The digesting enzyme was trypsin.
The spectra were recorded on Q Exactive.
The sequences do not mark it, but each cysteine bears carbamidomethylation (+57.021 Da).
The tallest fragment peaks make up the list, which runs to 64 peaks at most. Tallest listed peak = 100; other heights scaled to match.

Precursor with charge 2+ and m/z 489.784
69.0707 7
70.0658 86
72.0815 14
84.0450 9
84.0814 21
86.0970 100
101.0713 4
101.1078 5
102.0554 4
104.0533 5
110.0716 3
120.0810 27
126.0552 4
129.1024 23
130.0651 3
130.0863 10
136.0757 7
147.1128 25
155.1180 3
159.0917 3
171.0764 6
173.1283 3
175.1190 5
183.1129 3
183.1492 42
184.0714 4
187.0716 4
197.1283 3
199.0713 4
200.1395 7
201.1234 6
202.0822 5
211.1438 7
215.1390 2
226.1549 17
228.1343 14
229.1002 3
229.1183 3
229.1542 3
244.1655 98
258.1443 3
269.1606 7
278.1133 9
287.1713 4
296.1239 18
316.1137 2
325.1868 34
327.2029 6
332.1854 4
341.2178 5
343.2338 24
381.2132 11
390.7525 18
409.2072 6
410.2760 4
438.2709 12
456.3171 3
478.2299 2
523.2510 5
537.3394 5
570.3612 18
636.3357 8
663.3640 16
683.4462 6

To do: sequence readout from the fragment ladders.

The neutral mass is 977.553 Da for the 2+ precursor at m/z 489.784.

y series read C-terminus first; origin at water plus a proton (19.018):
y1 147.1128: +128.0950 = K
y2 244.1655: +97.0527 = P
y3 343.2338: +99.0683 = V
y4 456.3171: +113.0833 = L/I
y5 570.3612: +114.0441 = N
y6 683.4462: +113.0850 = L/I
The last y ion falls 295.11 short of MH+, which corresponds to residues left unassigned

b series, read from the N-terminus, starting from a proton (1.007):
b 199.0713: +198.0640 = residues left unassigned
b 296.1239: +97.0526 = P
b 409.2072: +113.0833 = L/I
b 523.2510: +114.0438 = N
b 636.3357: +113.0847 = L/I
Gap from the last b ion to MH+ - H2O: 324.21 = residues left unassigned

Result: <gap 198.0640>PLNLVPK, incomplete where a mass is shown. I and L are not distinguished.

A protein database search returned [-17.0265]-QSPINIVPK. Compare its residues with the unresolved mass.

[-17.0265]-QS weighs 198.064, for the gap of 198.0640.
Total: 977.555 Da calculated, 977.553 Da from the precursor.

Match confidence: 99%
Fragment ions: 70.0658: imm(P), 72.0815: imm(V), 84.0450: a1, 84.0814: imm(K-NH3), 86.0970: imm(L/I), 101.0713: imm(Q), 101.1078: imm(K), 129.1024: y1-H2O, 130.0863: y1-NH3, 147.1128: y1, 171.0764: a2, 183.1492: int PI-CO, 197.1283: int VP, 199.0713: b2, 200.1395: int IN-CO, 211.1438: int PI, 226.1549: y2-H2O, 228.1343: int IN, 244.1655: y2, 278.1133: b3-H2O, 296.1239: b3, 325.1868: int PIN, 327.2029: int NIV, 341.2178: int INI, 343.2338: y3, 381.2132: a4, 390.7525: y7^2, 409.2072: b4, 438.2709: int PINI, 456.3171: y4, 523.2510: b5, 537.3394: int PINIV, 570.3612: y5, 636.3357: b6, 683.4462: y6